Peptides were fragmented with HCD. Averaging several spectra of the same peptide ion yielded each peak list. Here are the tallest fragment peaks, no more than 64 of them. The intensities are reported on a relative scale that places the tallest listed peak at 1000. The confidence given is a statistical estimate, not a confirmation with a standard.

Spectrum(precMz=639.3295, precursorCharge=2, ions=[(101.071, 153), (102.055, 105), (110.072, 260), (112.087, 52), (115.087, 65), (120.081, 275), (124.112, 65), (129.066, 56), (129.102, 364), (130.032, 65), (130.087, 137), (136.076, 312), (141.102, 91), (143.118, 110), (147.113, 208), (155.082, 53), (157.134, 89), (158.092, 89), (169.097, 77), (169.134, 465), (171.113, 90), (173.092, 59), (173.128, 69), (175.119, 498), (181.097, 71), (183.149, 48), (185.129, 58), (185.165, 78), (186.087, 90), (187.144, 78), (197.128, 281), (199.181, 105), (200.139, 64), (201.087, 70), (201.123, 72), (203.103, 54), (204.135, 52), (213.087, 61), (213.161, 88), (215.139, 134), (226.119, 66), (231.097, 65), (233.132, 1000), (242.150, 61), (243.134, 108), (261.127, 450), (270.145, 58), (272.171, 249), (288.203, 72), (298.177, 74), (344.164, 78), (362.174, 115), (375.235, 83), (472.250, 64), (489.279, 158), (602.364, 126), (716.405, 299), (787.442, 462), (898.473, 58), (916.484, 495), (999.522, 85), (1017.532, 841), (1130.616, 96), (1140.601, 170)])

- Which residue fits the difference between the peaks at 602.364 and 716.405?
  They sit 114.041 apart, and that matches asparagine (N) (residue mass 114.043).

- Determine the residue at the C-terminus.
  Arginine, R.

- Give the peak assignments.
  175.119 is y1 +R, 288.203 is y2 +L, 375.235 is y3 +S, 489.279 is y4 +N, 602.364 is y5 +L, 716.405 is y6 +N, 787.442 is y7 +A, 916.484 is y8 +E, 1017.532 is y9 +T, 1130.616 is y10 +L, 261.127 is b2 +M(ox)L, 362.174 is b3 +T, 158.092 is y1-NH3, 472.250 is y4-NH3, 898.473 is y8-H2O, 999.522 is y9-H2O, 197.128 is b2-CH4SO, 298.177 is b3-CH4SO, 344.164 is b3-H2O, 233.132 is a2, 173.092 is internal EA-CO, 173.128 is internal SL-CO, 186.087 is internal AN, 187.144 is internal LT-CO, 201.087 is internal EA, 201.123 is internal SL, 203.103 is internal TE-CO, 213.087 is internal TE-H2O, 215.139 is internal LT, 231.097 is internal TE, 102.055 is imm(E), 112.087 is imm(R-NH3)

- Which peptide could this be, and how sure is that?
  M(ox)LTEANLNSLR 99%

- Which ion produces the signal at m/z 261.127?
  m/z 261.127 is b2: the first 2 residues (ML), charge 1+.